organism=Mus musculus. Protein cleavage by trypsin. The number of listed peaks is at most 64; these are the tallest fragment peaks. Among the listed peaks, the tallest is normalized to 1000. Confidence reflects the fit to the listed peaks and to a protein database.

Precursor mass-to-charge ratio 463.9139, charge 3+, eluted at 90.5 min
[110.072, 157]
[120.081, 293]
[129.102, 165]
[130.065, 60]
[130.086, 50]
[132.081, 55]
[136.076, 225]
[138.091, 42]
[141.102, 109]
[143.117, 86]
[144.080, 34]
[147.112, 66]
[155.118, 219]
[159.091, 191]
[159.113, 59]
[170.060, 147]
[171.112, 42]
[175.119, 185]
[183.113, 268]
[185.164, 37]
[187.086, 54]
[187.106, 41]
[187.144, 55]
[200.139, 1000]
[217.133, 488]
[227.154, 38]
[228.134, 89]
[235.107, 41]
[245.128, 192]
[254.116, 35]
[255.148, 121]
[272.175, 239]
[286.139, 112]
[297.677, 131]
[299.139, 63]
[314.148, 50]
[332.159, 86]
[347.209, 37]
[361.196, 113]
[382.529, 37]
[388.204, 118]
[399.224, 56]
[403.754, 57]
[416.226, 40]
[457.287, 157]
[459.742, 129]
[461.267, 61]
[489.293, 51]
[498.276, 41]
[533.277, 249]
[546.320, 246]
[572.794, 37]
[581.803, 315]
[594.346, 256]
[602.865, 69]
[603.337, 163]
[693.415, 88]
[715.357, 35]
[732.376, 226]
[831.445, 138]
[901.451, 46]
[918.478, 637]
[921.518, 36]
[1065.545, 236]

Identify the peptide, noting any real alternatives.
1. NLPFSVENKWR 0.99

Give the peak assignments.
[(200.139, "a2"), (918.478, "y7"), (217.133, "int(PF-CO)"), (581.803, "y9^2"), (120.081, "imm F"), (533.277, "y8^2"), (1065.545, "y8"), (732.376, "y5"), (245.128, "int(PF)"), (159.091, "imm W"), (175.119, "y1"), (603.337, "y4"), (831.445, "y6"), (459.742, "y7^2"), (388.204, "y9^3"), (361.196, "y2"), (228.134, "b2"), (332.159, "int(PFS)"), (159.113, "int(SV-CO)"), (489.293, "y3"), (314.148, "int(PFS-H2O)"), (235.107, "int(FS)"), (187.106, "int(SV)"), (416.226, "y6^2"), (572.794, "y9-H2O^2"), (715.357, "y5-NH3")]